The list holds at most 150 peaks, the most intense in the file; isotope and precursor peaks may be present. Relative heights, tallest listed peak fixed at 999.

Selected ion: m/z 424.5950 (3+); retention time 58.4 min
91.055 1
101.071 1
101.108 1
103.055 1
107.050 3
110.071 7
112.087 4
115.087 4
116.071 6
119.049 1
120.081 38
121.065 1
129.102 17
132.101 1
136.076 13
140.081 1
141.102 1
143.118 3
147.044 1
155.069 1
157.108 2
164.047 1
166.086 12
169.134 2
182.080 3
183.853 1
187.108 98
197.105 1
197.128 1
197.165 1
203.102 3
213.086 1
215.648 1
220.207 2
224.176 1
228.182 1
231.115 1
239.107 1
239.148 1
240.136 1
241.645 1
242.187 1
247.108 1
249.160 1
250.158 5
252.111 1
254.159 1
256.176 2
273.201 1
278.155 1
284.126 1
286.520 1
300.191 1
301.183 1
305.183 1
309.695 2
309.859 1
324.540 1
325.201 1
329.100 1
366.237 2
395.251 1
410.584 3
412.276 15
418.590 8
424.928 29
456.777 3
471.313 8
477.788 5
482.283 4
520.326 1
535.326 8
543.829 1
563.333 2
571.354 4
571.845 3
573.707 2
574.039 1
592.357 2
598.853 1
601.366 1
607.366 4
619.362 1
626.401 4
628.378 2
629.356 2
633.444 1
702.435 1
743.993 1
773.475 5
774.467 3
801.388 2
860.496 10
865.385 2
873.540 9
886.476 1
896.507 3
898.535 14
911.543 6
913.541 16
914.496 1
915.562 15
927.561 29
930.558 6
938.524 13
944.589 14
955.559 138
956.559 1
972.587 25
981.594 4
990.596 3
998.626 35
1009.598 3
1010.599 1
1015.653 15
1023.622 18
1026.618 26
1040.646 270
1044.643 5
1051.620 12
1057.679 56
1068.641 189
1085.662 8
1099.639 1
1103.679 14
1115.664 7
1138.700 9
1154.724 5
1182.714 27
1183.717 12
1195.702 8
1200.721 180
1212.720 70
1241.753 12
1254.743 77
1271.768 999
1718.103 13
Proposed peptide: RVRSFLRGLPA, 99%
Chemical formula: C57H98N20O13
Theoretical neutral mass: 1270.7622 Da
Error: +0.7 ppm
Cleavages seen: 9 of 10
Source protein: Alpha-2-macroglobulin receptor-associated protein (LRPAP1, P30533)
Protein's organism: Homo sapiens
Precursor neutral mass: 1270.763 Da
Matched peaks: 112.087: imm. R-NH3; 120.081: b2-NH3 2+; 187.108: y2; 228.182: a2; 239.148: b2-NH3; 241.645: b4-NH3 2+; 250.158: b4 2+; 256.176: b2; 300.191: y3; 395.251: b3-NH3; 412.276: b3; 418.590: prec-H2O 3+; 477.788: b8-H2O 2+; 482.283: b4-NH3; 626.401: y6; 629.356: b5-NH3; 773.475: y7; 860.496: y8; 898.535: b7-NH3; 915.562: b7; 944.589: a8; 955.559: b8-NH3; 956.559: b8-NH3 iso1; 972.587: b8; 1057.679: a9; 1068.641: b9-NH3; 1085.662: b9; 1115.664: y10; 1154.724: a10; 1182.714: b10; 1183.717: b10 iso1; 1271.768: prec

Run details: Organism: Homo sapiens. Experimental condition: extract: MHC class I immunoprecipitated peptides. Enzyme: none (no digestion step). Instrument for these spectra: orbitrap.